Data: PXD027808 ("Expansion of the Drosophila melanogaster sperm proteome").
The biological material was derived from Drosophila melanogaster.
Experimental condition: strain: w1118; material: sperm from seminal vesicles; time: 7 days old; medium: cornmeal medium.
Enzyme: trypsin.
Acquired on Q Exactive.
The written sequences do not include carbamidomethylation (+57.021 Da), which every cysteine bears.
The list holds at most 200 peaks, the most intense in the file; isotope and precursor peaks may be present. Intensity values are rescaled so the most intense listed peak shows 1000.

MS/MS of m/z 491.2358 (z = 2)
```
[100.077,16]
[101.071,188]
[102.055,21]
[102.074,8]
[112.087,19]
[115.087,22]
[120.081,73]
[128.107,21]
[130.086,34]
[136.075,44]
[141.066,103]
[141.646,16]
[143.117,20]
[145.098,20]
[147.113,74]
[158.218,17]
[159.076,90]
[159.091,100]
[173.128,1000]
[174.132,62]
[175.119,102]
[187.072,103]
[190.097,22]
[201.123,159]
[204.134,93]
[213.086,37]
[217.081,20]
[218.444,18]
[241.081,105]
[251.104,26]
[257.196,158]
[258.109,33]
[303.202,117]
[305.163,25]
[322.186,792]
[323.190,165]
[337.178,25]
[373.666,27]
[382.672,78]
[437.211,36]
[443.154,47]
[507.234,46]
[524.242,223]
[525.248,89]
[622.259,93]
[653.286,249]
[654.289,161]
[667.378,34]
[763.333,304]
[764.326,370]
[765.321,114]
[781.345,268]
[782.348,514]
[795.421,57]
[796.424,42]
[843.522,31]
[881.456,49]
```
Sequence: SLQESDFR 0.99
PTMs: none; Calculated mass: 980.4563 Da; Intensity explained: 59%; Bond coverage: 6 of 7; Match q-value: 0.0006; Protein: Dynein axonemal heavy chain 7 (Dhc36C, A0A6H2EJG3); Position in protein: 2247-2254; Taxon: Drosophila melanogaster; Measured neutral mass: 980.457 Da; Residues the ladder does not order: S1-L2
Explained peaks:
y1 +R 175.12
y2 +F 322.19
y3 +D 437.21
y4 +S 524.24
y5 +E 653.29
y6 +Q 781.35
b2 +SL 201.12
y2-NH3 305.16
y6-H2O 763.33
a2 173.13
int(ES) 217.08
int(QE) 258.11
Q immonium 101.07
E immonium 102.06
R-NH3 immonium 112.09
F immonium 120.08
Q immonium M+1 102.07
a2 M+1 174.13
y2 M+1 323.19
y4 M+1 525.25
y5 M+1 654.29